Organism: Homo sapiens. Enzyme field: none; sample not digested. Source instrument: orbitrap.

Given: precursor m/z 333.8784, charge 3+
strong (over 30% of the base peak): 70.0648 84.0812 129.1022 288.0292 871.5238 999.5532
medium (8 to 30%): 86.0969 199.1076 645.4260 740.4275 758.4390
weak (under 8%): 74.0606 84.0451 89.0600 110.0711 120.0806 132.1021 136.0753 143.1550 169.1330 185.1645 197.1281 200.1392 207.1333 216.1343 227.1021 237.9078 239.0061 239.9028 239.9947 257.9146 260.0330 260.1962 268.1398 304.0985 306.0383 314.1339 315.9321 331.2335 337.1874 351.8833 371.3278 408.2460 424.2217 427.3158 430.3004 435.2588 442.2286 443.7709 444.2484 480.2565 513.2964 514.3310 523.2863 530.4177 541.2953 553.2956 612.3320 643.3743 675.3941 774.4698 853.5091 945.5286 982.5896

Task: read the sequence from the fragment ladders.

Precursor neutral mass is 998.613 Da (m/z 333.8784, charge state 3+).

y ladder, read from the C-terminal end, beginning with water plus a proton (19.018):
y1 132.1021: +113.0843 = L/I
y2 260.1962: +128.0941 = K
y3 331.2335: +71.0373 = A
y4 430.3004: +99.0669 = V
y6 645.4260: +215.1256 = maybe K + S; order not shown
y7 774.4698: +129.0438 = E
y8 871.5238: +97.0540 = P
Interval from the last y ion to the full peptide (MH+): 128.10 = K

b series, read from the N-terminus, beginning at a proton (1.007):
b? 442.2286: +441.2213 = residues not identified by this step
b? 740.4275: +298.1989 = residues not identified by this step
Going from the last b ion to the whole peptide (MH+ minus water): 241.18 = maybe K + L/I; order not shown

From b 442.2286, y 645.4260 and the neutral mass: 87.03 = S
From b 442.2286, y 430.3004 and the neutral mass: 128.10 = K

Peptide: KPESKVAKL | calculated mass: 998.612 Da. The ladders do not distinguish L from I.

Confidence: 99%
Ions assigned: [(132.10, "y1"), (260.20, "y2"), (331.23, "y3"), (430.30, "y4"), (645.43, "y6"), (774.47, "y7"), (871.52, "y8"), (442.23, "b4"), (740.43, "b7"), (853.51, "y8-H2O"), (337.19, "b3-H2O"), (424.22, "b4-H2O"), (553.30, "b5-NH3"), (314.13, "int. PES"), (541.30, "int. PESKV"), (612.33, "int. PESKVA"), (70.06, "imm(P)"), (84.05, "imm(E-H2O)"), (84.08, "imm(K-NH3)"), (86.10, "imm(L/I)")]